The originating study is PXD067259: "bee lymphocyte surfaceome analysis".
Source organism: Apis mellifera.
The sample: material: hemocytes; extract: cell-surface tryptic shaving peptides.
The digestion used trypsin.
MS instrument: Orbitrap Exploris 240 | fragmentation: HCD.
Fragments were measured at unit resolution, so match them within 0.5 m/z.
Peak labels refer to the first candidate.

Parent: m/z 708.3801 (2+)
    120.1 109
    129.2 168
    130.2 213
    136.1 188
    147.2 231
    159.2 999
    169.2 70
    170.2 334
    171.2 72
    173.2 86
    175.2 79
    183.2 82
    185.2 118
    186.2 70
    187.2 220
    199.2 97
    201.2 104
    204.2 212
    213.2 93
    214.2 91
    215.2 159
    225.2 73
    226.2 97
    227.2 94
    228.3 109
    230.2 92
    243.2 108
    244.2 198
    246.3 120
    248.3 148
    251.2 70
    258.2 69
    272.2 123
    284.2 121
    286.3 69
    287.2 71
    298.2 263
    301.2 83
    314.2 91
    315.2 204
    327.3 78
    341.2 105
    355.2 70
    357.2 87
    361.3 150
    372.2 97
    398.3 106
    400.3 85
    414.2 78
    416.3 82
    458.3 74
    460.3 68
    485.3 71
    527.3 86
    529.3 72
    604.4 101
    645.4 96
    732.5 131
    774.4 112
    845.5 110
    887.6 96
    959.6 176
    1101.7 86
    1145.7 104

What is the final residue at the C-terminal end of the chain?
Lysine (K).

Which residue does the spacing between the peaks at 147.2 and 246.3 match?
The gap amounts to 99.1; the matching residue is valine (V) at residue mass 99.1.

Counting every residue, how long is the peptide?
A total of 12 residues.

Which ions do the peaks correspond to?
y1 147.2, y2 246.3, y3 361.3, y4 460.3, y6 645.4, y7 774.4, y8 887.6, y10 1101.7, b2 315.2, b3 416.3, b4 529.3, y1-H2O 129.2, y2-H2O 228.3, b2-NH3 298.2, b3-H2O 398.3, a2 287.2

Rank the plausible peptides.
WQTLIEANVDVK
Match confidence: almost certain, 99%

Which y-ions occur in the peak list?
y1, y2, y3, y4, y6, y7, y8 and y10.

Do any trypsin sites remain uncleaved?
It has none.

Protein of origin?
Small ribosomal subunit protein eS1 (413296, A0A7M7LNL6), residues 120 to 131.

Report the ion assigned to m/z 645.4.
The ion at m/z 645.4 is y6, corresponding to the last 6 residues (ANVDVK), charge 1+.